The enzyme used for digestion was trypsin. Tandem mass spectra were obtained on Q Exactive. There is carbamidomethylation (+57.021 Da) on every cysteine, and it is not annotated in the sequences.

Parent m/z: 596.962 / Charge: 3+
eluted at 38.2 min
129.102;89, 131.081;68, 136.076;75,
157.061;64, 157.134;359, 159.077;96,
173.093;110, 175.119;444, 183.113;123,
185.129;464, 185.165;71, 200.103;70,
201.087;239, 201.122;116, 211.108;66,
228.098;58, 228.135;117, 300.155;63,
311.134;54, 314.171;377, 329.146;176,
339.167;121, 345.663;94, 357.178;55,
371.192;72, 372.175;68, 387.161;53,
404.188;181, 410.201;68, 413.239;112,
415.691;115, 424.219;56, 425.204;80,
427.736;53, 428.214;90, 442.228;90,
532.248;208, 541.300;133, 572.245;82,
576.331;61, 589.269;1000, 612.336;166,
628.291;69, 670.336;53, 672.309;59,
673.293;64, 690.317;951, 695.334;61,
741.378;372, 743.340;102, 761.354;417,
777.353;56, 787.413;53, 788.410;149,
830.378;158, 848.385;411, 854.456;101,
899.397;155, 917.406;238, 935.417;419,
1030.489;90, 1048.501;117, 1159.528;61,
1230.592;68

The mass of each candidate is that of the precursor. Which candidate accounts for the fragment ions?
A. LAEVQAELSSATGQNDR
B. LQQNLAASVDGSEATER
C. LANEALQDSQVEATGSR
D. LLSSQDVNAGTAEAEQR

A

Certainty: near certain, 99%
Marked peaks: {"y1": 175.119, "y3": 404.188, "y4": 532.248, "y5": 589.269, "y6": 690.317, "y6^2": 345.663, "y7": 761.354, "y8": 848.385, "y9": 935.417, "y10": 1048.501, "b2": 185.129, "b3": 314.171, "b4": 413.239, "b5": 541.300, "b6": 612.336, "b7": 741.378, "b8": 854.456, "y3-17": 387.161, "y5-17": 572.245, "y6-18": 672.309, "y6-17": 673.293, "y7-18": 743.340, "y7-18^2": 372.175, "y8-18": 830.378, "y8-18^2": 415.691, "y9-18": 917.406, "y10-18": 1030.489, "y11-18": 1159.528, "a2": 157.134, "internal-SA-28": 131.081, "internal-SA": 159.077, "internal-AT": 173.093, "internal-LS-18": 183.113, "internal-QA": 200.103, "internal-AE": 201.087, "internal-LS": 201.122, "internal-VQ": 228.135, "internal-AEV": 300.155, "internal-QAE-18": 311.134, "internal-QAE": 329.146, "internal-EVQ-18": 339.167, "internal-EVQ": 357.178, "internal-AEVQ": 428.214, "internal-QAEL": 442.228}